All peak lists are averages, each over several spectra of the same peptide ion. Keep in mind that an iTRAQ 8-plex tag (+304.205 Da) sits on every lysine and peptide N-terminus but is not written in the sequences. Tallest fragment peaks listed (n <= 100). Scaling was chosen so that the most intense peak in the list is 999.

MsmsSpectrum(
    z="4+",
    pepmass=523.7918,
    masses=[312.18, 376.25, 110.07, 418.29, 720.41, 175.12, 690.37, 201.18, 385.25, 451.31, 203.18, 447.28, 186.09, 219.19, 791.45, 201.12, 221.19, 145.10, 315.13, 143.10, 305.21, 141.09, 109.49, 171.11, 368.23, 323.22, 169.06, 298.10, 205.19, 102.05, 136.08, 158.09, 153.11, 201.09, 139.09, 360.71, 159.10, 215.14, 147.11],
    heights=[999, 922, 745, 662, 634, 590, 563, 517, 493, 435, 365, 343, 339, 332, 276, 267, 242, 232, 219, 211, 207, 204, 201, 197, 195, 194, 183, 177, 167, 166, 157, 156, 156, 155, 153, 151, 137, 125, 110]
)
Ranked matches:
1. AAQDIANAELAPTHPIR [99%]
PTMs: only the fixed ones
Theoretical neutral mass: 2091.1380 Da
Share of listed intensity explained: 49%
Cleavages seen: 7 of 16
Organism: Arabidopsis thaliana
Assigned peaks: 175.12 = y1 | 385.25 = y3 | 720.41 = y6 | 360.71 = y6(2+) | 791.45 = y7 | 376.25 = b1 | 447.28 = b2 | 690.37 = b4 | 158.09 = y1-NH3 | 368.23 = y3-NH3 | 186.09 = int(AN) | 201.09 = int(AE) | 315.13 = int(AQD) | 102.05 = imm E | 110.07 = imm H | 305.21 = intact tag

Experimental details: Sample species: Arabidopsis thaliana. MS2 fragmentation method: HCD.